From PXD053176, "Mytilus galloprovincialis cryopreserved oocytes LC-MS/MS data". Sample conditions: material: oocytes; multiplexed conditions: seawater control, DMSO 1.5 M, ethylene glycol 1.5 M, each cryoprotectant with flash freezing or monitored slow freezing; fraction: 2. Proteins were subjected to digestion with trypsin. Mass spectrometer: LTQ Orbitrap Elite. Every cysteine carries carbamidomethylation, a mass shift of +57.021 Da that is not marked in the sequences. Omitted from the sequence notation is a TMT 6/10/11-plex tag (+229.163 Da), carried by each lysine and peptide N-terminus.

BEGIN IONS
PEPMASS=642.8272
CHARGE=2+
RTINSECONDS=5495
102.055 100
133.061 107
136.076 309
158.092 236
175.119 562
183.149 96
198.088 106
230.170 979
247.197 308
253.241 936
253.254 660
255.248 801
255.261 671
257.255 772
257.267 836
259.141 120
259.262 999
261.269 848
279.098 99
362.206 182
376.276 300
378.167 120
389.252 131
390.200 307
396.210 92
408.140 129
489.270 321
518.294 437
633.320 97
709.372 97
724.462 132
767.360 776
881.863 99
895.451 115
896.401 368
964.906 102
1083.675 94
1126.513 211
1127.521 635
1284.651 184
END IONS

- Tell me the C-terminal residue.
  Residue: arginine (R).

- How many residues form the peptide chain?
  Peptide length = 8 residues.

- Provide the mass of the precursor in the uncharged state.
  A neutral mass of 1283.640 Da follows from (m/z − 1.00728) × 2.

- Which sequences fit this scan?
  CVYDEITR (very high, 99%)

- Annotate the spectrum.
  y1 (175.12), y3 (389.25), y4 (518.29), y5 (633.32), y7 (895.45), b1 (390.20), b2 (489.27), b4 (767.36), b5 (896.40), y1-NH3 (158.09), y2-NH3 (259.14), a1 (362.21), precursor (1284.65), internal VYD (378.17), internal YDE (408.14), E immonium (102.06), Y immonium (136.08), intact tag (230.17)

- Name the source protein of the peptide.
  Nidogen (Entactin) (MGAL_10B075923, A0A8B6DPC7), residues 158 to 165.